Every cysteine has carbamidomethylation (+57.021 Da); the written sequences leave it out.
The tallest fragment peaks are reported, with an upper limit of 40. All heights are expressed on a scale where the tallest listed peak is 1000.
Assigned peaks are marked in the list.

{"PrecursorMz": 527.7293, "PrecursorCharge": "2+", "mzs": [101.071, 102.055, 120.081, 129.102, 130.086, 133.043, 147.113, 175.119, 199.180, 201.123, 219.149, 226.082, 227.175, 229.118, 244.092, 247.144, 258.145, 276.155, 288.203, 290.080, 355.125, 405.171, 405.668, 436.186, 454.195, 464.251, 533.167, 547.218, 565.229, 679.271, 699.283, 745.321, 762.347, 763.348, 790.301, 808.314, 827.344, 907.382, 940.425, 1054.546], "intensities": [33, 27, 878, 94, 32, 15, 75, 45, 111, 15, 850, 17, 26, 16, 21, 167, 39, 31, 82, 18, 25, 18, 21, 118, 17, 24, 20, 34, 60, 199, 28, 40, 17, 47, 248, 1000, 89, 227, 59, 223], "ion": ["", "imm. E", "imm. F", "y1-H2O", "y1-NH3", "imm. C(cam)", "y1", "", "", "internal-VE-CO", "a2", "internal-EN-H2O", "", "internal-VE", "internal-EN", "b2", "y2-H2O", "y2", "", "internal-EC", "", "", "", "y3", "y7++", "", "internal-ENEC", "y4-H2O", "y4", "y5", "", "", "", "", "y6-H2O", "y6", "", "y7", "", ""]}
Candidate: FVENECEK [99%]
Modified residues: only the fixed ones; Share of listed intensity explained: 83%; Bond coverage: 7 of 7; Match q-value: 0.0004; Observed mass: 1053.444 Da

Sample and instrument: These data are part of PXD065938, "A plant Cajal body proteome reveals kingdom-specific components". Sample organism: Nicotiana benthamiana. Conditions of this sample: material: leaf nuclear fractions and isolated Cajal bodies; extract: fluorescence-activated sorted nuclei and particles, crosslink reversed; method: label-free, Orbitrap Exploris 480, top20 HCD; pooled peak list. Enzyme used for proteolysis: trypsin. The software merged each recognised isotope cluster into one peak at charge 1.